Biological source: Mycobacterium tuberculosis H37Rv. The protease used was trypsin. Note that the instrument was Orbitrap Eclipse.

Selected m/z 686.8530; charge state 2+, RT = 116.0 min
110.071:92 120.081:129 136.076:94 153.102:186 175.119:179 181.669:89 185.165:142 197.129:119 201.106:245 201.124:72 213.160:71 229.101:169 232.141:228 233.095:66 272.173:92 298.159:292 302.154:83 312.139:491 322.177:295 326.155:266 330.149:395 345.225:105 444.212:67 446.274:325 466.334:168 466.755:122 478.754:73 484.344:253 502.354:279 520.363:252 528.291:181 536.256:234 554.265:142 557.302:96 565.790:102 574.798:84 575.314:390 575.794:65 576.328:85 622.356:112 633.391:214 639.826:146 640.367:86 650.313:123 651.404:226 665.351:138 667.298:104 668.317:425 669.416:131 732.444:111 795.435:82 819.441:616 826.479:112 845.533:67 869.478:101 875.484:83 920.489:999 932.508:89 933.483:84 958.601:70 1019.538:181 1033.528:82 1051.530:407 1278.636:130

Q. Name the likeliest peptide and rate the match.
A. (pyro)-QLPMTMLETIGR
Posterior probability: 99%

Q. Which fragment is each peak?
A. 175.119: y1 +R, 232.141: y2 +G, 345.225: y3 +I, 446.274: y4 +T, 575.314: y5 +E, 819.441: y7 +ML, 920.489: y8 +T, 1051.530: y9 +M, 574.798: y10++ +P, 322.177: b3 +(pyro)-QLP, 554.265: b5 +MT, 557.302: y5-H2O, 1033.528: y9-H2O, 565.790: y10-H2O++, 536.256: b5-H2O, 667.298: b6-H2O, 197.129: a2, 312.139: int PMT-H2O, 330.149: int PMT
Probably mixed in: VIASTGADVAAALSGAIGAMSGPLHGGAPAR (4+, m/z 687.36): 213.160: b2, 528.291: y6, 665.351: y7, 875.484: y9, 932.508: y10, 1019.538: y11, 1278.636: y14